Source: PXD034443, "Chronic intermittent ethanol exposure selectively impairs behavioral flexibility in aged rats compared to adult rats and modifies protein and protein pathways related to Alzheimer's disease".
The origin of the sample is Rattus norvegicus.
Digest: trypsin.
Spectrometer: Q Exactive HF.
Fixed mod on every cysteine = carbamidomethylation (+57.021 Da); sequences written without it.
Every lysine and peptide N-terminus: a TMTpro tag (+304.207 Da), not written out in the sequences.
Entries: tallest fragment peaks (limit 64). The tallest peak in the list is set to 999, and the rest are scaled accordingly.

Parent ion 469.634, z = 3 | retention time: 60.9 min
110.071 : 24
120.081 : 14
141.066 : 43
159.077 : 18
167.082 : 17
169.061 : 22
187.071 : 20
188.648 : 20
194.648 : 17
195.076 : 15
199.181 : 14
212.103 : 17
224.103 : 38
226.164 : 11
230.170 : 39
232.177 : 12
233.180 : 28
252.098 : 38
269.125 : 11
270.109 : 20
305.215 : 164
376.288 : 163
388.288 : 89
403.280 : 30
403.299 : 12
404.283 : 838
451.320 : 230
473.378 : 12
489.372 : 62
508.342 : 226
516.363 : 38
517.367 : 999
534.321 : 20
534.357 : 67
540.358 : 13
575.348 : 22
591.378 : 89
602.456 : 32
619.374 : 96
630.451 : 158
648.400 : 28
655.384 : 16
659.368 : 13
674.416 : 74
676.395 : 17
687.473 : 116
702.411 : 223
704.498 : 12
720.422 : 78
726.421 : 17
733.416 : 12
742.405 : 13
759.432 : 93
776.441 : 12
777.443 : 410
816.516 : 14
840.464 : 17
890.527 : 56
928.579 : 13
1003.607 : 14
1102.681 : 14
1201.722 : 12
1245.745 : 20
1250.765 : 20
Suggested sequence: VLLGET[Dehydrated]GK (45%); alternatively VLIGET[Dehydrated]GK (45%)
Mass alone cannot separate the I and L versions.
Neutral mass: 1405.880 Da
Identified fragments (top candidate): int(T[Dehydrated]G) (141.066), int(GE-CO) (159.077), int(GE-H2O) (169.061), int(GE) (187.071), y1++ (226.164), int(GET[Dehydrated]-H2O) (252.098), int(GET[Dehydrated]) (270.109), tag ion (305.215), a1+ (376.288), b1+ (404.283), y1+ (451.320), a2+ (489.372), y2+ (508.342), b2+ (517.367), y3+ (591.378), a3+ (602.456), b3+ (630.451), b4+ (687.473), y4-H2O+ (702.411), y4+ (720.422), y5-H2O+ (759.432), y5+ (777.443), b5+ (816.516), y6+ (890.527), y7+ (1003.607)